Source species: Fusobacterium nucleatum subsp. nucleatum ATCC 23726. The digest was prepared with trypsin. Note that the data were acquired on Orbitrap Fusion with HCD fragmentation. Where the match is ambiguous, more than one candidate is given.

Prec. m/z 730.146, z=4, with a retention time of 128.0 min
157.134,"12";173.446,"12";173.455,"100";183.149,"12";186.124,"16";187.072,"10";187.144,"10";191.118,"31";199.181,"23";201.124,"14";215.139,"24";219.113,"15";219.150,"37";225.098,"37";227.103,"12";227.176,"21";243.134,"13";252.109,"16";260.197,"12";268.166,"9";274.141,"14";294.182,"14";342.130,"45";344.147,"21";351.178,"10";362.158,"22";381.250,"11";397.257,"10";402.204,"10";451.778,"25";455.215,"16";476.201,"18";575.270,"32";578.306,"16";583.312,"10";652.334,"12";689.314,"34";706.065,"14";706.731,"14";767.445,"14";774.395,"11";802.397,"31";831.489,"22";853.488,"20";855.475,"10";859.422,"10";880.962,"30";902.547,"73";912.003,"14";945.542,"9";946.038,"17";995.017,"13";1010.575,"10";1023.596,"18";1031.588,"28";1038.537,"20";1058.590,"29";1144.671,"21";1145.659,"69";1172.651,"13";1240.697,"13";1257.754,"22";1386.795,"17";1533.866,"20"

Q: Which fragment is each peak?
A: y2 = 294.182, y7 = 902.547, y7²⁺ = 451.778, y8 = 1031.588, y9 = 1144.671, y10 = 1257.754, y11 = 1386.795, y12 = 1533.866, y12²⁺ = 767.445, y13²⁺ = 831.489, y15²⁺ = 945.542, y17²⁺ = 1058.590, y17³⁺ = 706.065, b2 = 225.098, b3 = 362.158, b4 = 476.201, b5 = 575.270, b7 = 689.314, b8 = 802.397, b3-H2O = 344.147, int GLP = 268.166, int PED = 342.130, int HNV = 351.178, int LPED = 455.215, int PEDLK = 583.312, y15²⁺ M+1 = 946.038

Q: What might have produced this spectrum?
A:
* SHHNVGGLPEDLKFELLEPLRELFK - 99%